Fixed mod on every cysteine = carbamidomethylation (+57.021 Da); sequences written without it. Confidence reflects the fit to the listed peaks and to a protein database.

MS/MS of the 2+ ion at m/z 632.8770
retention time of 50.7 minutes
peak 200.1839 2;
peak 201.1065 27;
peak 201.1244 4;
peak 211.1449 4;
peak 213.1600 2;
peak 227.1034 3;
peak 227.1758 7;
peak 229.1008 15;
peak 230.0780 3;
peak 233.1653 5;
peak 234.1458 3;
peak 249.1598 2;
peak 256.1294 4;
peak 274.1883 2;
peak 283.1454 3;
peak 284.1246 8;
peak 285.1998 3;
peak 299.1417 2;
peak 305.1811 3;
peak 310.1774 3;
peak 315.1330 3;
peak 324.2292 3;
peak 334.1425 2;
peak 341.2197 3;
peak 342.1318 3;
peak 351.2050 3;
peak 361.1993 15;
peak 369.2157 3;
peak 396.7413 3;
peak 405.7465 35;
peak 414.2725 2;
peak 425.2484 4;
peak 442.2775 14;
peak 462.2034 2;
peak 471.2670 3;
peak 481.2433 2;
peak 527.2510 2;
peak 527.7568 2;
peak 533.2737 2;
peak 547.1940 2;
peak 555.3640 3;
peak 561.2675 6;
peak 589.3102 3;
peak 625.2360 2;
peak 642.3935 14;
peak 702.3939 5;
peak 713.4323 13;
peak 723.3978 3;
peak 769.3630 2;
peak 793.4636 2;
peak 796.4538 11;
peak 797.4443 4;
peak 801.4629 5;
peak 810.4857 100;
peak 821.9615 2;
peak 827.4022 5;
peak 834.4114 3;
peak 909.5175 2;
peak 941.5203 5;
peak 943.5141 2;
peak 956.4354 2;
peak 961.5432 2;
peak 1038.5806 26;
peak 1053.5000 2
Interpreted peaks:
y4	442.28
y5	555.36
y6	642.39
y7	713.43
y8	810.49
y8^2	405.75
y9	941.52
y9^2	471.27
y10	1038.58
b2	227.18
b3	324.23
y4-17	425.25
y8-17	793.46
y8-18^2	396.74
internal PM-28	201.11
internal SL	201.12
internal LP	211.14
internal PM	229.10
internal PAS	256.13
internal PASL	369.22
Possible identities:
#1 LLPMPASLPGIR | 99%
Mods: none
Theoretical neutral mass: 1263.7373 Da
Backbone bonds with an ion: 7 of 11
Species: Galleria mellonella
Precursor neutral mass: 1263.739 Da

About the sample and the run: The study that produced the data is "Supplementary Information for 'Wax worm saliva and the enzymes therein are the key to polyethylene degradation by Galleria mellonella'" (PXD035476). Taxon: Galleria mellonella. Sample conditions: material: saliva; time: larva; medium: beeswax. Protease used: trypsin. These spectra were measured on Q Exactive HF.